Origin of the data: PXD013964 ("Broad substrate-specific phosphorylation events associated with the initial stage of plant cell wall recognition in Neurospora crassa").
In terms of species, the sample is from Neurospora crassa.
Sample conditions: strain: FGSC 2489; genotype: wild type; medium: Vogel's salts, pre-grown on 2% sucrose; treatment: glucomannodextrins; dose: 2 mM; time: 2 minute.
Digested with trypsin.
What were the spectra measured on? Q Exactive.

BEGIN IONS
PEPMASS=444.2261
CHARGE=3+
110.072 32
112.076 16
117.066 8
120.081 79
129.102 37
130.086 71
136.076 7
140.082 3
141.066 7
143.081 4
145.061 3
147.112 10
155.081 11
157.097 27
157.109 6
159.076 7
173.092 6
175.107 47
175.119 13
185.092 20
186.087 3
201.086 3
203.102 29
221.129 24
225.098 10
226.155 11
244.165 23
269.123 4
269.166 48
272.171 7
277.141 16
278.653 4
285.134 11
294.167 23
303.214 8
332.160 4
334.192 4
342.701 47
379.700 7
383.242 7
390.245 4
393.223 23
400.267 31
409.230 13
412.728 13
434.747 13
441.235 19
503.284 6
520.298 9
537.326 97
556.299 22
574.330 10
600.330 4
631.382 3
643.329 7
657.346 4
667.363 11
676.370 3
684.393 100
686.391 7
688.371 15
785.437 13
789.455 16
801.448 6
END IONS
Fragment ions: 175.119 is y1; 303.214 is y2; 503.284 is y4; 574.330 is y5; 688.371 is y6; 801.448 is y7; 145.061 is b2; 157.109 is y1-18; 117.066 is a2
Peptide call: SGNAAELNAAEKR 0.90
Mods: none
Molecular formula: C53H91N19O21
Theoretical neutral mass: 1329.6637 Da
Error: -5.4 ppm
Explained intensity: 7%
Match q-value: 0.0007
Source protein: Probable endonuclease LCL3 (NCU02134, Q7SE42)
Residues: 592-604
Species: Neurospora crassa
Stretches of unproven order: S1-G2, N3-E6, A10-E11